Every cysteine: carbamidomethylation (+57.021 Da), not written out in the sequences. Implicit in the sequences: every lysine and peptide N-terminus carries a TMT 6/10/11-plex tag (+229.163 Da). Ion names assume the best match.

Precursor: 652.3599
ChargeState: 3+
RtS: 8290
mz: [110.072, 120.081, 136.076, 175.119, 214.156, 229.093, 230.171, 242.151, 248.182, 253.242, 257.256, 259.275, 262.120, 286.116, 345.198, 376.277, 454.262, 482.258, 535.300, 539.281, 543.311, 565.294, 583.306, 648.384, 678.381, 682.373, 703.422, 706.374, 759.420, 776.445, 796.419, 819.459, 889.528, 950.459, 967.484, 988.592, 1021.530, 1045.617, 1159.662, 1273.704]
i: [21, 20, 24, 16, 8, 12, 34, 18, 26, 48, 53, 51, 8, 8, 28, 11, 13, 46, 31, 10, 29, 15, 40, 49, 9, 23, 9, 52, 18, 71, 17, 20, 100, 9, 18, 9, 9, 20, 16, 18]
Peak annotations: 175.119 y1, 535.300 y4, 648.384 y5, 776.445 y6, 889.528 y7, 988.592 y8, 1045.617 y9, 1159.662 y10, 1273.704 y11, 345.198 b1, 482.258 b2, 583.306 b3, 682.373 b4, 796.419 b5, 967.484 b7, 759.420 y6-NH3, 678.381 y12-NH3^2+, 565.294 b3-H2O, 950.459 b7-NH3, 454.262 a2, 214.156 int. LQ-CO, 229.093 int. NN, 242.151 int. LQ, 262.120 int. FN, 286.116 int. NNG, 110.072 immonium H, 120.081 immonium F, 230.171 whole tag
Candidate: DHTVNNGVLQIFNVR
Confidence: very high, 99%
Mods: only the fixed ones
Calculated mass: 1954.0587 Da
Precursor error: -0.4 ppm
Matched intensity: 67%
Cleavages seen: 12 of 14
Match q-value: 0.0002
Measured neutral mass: 1954.058 Da

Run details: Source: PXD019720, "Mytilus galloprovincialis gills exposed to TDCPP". The biological material was derived from Mytilus galloprovincialis. Digested with trypsin. MS used: LTQ Orbitrap Elite.